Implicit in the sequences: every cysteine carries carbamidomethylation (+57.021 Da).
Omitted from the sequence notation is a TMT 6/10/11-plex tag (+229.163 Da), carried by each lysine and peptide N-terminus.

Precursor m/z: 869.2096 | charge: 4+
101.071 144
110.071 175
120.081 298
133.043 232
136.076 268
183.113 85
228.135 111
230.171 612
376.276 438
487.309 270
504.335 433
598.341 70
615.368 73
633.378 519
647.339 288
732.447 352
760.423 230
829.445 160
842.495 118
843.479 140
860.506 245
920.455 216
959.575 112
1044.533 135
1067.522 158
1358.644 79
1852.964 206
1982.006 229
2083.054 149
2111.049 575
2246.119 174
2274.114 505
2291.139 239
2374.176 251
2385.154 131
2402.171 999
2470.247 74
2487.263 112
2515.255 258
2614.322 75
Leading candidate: TGVCICFYQHKEEYQLVQVEQK
ID confidence: almost certain
Mods: only the fixed ones; Molecular formula: C147[13C]12H248N35[15N]3O44S2; Precursor mass error: +0.0 ppm; Backbone bonds with an ion: 17 of 21; Source protein: Nucleolar RNA helicase 2 (DDX21, Q9NR30); Protein positions: 534-555; Stretches of unproven order: T1-V3, Y8-Q9, H10-K11
Ion assignments:
- y(1)+ +K, 376.276
- y(2)+ +Q, 504.335
- y(3)+ +E, 633.378
- y(4)+ +V, 732.447
- y(5)+ +Q, 860.506
- y(6)+ +V, 959.575
- b(3)+ +TGV, 487.309
- b(4)+ +C, 647.339
- b(5)+ +I, 760.423
- b(6)+ +C, 920.455
- b(7)+ +F, 1067.522
- b(9)+ +YQ, 1358.644
- b(11)+ +HK, 1852.964
- b(12)+ +E, 1982.006
- b(13)+ +E, 2111.049
- b(14)+ +Y, 2274.114
- b(15)+ +Q, 2402.171
- b(16)+ +L, 2515.255
- b(17)+ +V, 2614.322
- y(3)-H2O+, 615.368
- y(5)-H2O+, 842.495
- y(5)-NH3+, 843.479
- b(15)-NH3+, 2385.154
- a(13)+, 2083.054
- a(14)+, 2246.119
- a(15)+, 2374.176
- a(16)+, 2487.263
- internal VQ, 228.135
- Imm-Q, 101.071
- Imm-H, 110.071
- Imm-F, 120.081
- Imm-C(cam), 133.043
- Imm-Y, 136.076
- intact tag, 230.171

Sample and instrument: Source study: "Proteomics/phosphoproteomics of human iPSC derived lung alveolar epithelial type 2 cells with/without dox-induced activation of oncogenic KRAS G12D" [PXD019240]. The material is from Homo sapiens. Experimental condition: strain: iPSC line with NKX2-1 GFP and SFTPC tdTomato reporters; material: iPSC-derived alveolar epithelial type 2 cells; genotype: doxycycline-inducible KRAS G12D in AAVS1; extract: whole proteome; tmt mix: doxycycline vs vehicle. Proteins were subjected to digestion with trypsin. MS used: Q Exactive HF-X. Where isotope peaks gave a fragment's charge, it was converted to its singly charged m/z.